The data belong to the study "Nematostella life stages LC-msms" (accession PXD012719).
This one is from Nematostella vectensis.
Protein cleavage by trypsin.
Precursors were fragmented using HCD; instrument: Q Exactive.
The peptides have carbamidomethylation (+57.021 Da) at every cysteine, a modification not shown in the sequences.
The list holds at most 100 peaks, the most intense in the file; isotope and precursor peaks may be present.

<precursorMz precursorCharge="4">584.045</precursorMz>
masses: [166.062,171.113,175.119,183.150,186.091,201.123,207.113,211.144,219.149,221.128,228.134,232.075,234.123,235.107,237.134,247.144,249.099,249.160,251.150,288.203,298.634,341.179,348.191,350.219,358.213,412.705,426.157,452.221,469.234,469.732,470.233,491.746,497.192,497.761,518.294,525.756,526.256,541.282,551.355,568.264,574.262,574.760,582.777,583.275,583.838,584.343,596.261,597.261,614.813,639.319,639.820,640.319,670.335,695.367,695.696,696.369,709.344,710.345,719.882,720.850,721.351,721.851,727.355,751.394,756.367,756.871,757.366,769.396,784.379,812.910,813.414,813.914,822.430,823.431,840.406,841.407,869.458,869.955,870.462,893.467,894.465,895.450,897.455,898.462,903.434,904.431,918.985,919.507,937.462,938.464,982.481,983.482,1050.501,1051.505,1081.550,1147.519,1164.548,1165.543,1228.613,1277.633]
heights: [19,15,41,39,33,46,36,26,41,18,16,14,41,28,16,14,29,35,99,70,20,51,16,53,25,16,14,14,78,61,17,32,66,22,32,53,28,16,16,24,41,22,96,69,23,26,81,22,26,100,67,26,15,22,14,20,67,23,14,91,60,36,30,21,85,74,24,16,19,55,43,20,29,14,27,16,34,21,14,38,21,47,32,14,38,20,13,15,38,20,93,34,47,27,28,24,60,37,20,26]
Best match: ACQHVILAYLNFD(-h2o)KCTELR - 90%
Modifications: dehydration on D13 | Chemical formula: C103H161N29O29S2 | Theoretical neutral mass: 2332.1456 Da | Bonds covered: 13 of 18 | Species: Nematostella vectensis | Observed mass: 2332.151 Da | Order taken from the database: A1-C2, Q3-H4, D13-C15, T16-E17
Assigned peaks:
mz,ion
175.119,y1
207.113,AY-CO internal
228.134,LN internal
232.075,b2
235.107,AY internal
237.134,HV internal
249.099,b4²⁺
288.203,y2
298.634,b5²⁺
348.191,LAY internal
350.219,HVI internal
426.157,CQH internal
452.221,y7²⁺
497.192,b4
518.294,y4
525.756,y8²⁺
526.256,y8²⁺ isotope
568.264,a5
574.262,y9-NH3²⁺
574.760,y9-NH3²⁺ isotope
596.261,b5
597.261,b5 isotope
639.319,y10²⁺
639.820,y10²⁺ isotope
640.319,y10²⁺ 2nd isotope
709.344,b6
710.345,b6 isotope
720.850,y11²⁺
721.351,y11²⁺ isotope
721.851,y11²⁺ 2nd isotope
756.367,y12²⁺
756.871,y12²⁺ isotope
757.366,y12²⁺ 2nd isotope
812.910,y13²⁺
813.414,y13²⁺ isotope
813.914,y13²⁺ 2nd isotope
822.430,b7
823.431,b7 isotope
869.458,y14²⁺
869.955,y14²⁺ isotope
870.462,y14²⁺ 2nd isotope
893.467,b8
894.465,b8 isotope
903.434,y7
904.431,y7 isotope
918.985,y15²⁺
1050.501,y8
1051.505,y8 isotope
1147.519,y9-NH3
1164.548,y9
1165.543,y9 isotope
1277.633,y10